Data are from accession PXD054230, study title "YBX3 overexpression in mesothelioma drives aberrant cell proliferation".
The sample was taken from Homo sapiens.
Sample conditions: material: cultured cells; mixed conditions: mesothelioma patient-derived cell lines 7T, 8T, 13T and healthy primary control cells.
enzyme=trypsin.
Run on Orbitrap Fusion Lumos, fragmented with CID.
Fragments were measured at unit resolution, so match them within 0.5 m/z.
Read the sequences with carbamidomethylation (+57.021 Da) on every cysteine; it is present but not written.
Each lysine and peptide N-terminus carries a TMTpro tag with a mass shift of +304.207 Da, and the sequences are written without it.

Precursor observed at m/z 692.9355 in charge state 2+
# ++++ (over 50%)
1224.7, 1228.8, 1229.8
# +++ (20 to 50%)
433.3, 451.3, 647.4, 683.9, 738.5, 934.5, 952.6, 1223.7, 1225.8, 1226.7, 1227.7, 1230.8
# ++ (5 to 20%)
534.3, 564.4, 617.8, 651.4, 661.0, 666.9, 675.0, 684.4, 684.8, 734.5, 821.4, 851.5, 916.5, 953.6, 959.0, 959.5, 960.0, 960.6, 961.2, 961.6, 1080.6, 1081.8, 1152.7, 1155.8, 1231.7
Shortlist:
1. QTLSSLK (prob. 99%)
Calculated monoisotopic mass: 1383.8583 Da | Error: -1.3 ppm | Explained intensity: 35% | Taxon: Homo sapiens | Measured neutral mass: 1383.856 Da
Fragment ions:
mz,ion
952.6,y6
451.3,y1
738.5,y4
683.9,prec-18(2+)
647.4,b3
934.5,b6
433.3,b1
734.5,b4
534.3,b2
651.4,y3
851.5,y5
916.5,b6-18
953.6,y6 M+1
564.4,y2
821.4,b5